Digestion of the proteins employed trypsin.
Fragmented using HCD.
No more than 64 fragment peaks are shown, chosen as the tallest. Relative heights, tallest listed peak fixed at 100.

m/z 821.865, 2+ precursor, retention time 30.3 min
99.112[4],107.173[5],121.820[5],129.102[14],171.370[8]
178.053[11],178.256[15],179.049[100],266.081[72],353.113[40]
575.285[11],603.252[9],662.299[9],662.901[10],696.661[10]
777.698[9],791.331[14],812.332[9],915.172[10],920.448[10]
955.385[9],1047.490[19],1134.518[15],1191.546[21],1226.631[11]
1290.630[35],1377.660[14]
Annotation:
| m/z | ion |
|---|---|
| 179.049 | y1 +C(+57.02) |
| 266.081 | y2 +S |
| 353.113 | y3 +S |
| 575.285 | b5 |
| 1047.490 | b10 |
| 1134.518 | b11 +S |
| 1191.546 | b12 +G |
| 1290.630 | b13 +V |
| 1377.660 | b14 +S |
Possible sequences: {"IKDAM(+15.99)IC(+57.02)AGASGVSSC(+57.02)": 0.90}
Formula: C64H111N19O25S3 | Theoretical neutral mass: 1641.7161 Da | Share of listed intensity explained: 66% | Backbone bonds with an ion: 7 of 15 | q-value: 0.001 | Neutral mass: 1641.715 Da | Peptide ends: one end was not made by the enzyme